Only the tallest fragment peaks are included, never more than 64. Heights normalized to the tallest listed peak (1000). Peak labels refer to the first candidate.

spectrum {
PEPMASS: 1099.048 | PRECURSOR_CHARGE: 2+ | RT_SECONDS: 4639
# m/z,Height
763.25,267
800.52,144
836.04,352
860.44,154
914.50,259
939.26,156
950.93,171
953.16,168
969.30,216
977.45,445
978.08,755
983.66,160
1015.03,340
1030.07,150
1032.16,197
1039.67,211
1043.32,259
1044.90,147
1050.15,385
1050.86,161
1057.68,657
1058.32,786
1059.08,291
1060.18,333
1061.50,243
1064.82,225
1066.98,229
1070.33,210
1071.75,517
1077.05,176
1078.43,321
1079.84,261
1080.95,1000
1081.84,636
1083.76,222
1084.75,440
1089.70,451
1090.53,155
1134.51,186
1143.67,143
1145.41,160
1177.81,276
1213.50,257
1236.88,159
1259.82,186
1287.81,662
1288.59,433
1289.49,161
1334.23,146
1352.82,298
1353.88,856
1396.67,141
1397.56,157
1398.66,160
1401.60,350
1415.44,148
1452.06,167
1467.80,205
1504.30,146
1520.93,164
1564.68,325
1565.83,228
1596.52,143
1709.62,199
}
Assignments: y8 = 800.52, y9 = 914.50, y11 = 1084.75, parent-H2O 2+ = 1089.70, y12 = 1213.50, b12 = 1397.56, b12 isotope = 1398.66, y14 = 1401.60, y15 = 1564.68, y15 isotope = 1565.83
Interpretation: QIYDIYGMEGLNSGLELGPK
Match confidence: 90%
Other candidates: none close
Mods: none; Formula: C98H153N23O32S; Calculated monoisotopic mass: 2196.0773 Da; Matched intensity: 15%; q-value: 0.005; Precursor neutral mass: 2196.081 Da; Order not shown by the fragments: Q1-I5, G7-M8, G10-L11, S13-K20

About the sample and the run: Protease for the digest: trypsin. Fragmentation was carried out by CID. MS2 resolution: low (0.5 m/z tolerance).